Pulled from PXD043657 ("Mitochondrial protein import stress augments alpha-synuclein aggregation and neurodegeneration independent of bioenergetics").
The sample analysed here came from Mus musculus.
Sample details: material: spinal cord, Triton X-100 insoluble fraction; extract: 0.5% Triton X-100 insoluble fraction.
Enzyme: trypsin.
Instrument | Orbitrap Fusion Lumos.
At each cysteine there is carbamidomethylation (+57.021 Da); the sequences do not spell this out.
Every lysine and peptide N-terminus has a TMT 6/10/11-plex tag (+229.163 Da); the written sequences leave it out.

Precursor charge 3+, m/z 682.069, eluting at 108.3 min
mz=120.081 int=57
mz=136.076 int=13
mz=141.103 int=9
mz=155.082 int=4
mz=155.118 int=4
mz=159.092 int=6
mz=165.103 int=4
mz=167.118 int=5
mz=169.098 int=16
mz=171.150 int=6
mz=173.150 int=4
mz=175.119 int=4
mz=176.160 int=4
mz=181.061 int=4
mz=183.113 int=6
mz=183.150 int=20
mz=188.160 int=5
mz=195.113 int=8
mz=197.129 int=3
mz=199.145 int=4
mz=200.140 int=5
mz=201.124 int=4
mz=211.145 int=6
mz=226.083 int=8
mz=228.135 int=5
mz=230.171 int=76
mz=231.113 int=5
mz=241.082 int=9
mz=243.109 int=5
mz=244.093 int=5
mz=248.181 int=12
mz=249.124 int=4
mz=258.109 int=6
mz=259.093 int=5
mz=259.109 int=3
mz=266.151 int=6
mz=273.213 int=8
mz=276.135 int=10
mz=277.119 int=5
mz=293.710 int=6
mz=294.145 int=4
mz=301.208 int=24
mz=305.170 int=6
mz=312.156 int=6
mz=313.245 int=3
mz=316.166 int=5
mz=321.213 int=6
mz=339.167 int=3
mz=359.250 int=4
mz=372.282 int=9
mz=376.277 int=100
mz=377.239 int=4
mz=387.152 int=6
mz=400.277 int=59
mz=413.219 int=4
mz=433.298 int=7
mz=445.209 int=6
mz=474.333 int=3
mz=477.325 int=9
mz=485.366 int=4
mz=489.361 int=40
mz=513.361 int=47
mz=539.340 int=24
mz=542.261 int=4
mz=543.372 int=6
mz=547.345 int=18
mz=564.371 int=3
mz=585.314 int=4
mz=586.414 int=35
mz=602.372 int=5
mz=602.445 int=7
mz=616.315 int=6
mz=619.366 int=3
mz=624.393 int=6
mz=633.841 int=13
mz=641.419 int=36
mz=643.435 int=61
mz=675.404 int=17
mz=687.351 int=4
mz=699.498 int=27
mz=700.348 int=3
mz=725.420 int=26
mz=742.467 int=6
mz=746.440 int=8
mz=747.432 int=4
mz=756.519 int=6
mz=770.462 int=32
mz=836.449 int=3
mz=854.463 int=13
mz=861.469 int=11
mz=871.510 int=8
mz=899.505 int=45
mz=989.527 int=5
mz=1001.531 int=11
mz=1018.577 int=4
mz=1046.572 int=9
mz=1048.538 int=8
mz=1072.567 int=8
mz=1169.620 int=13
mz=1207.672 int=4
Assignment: AVIQEEFQNLGPIK
Probability correct: 99%
Modifications: only the fixed ones | Molecular formula: C88[13C]8H156N20[15N]2O26 | Theoretical neutral mass: 2043.1770 Da | Bonds covered: 12 of 13 | From protein: Na(+)/dicarboxylate cotransporter 3 (Slc13a3, Q91Y63) | Measured neutral mass: 2043.185 Da | Order not fixed by the main ion series: Q8-N9
Labelled peaks: 120.081 -> imm F, 155.082 -> int GP, 183.150 -> int PI-28, 200.140 -> int NL-28, 211.145 -> int PI, 228.135 -> int NL, 230.171 -> whole tag, 241.082 -> int EE-18, 243.109 -> int QN, 249.124 -> int EF-28, 258.109 -> int QE, 259.093 -> int EE, 259.109 -> int EF-18, 273.213 -> a1, 276.135 -> int FQ, 277.119 -> int EF, 293.710 -> y3(2+), 301.208 -> b1, 359.250 -> y1-17, 372.282 -> a2, 376.277 -> y1, 387.152 -> int QEE, 400.277 -> b2, 485.366 -> a3, 489.361 -> y2, 513.361 -> b3, 586.414 -> y3, 624.393 -> b4-17, 641.419 -> b4, 643.435 -> y4, 742.467 -> a5, 756.519 -> y5, 770.462 -> b5, 871.510 -> a6, 899.505 -> b6, 1018.577 -> a7, 1046.572 -> b7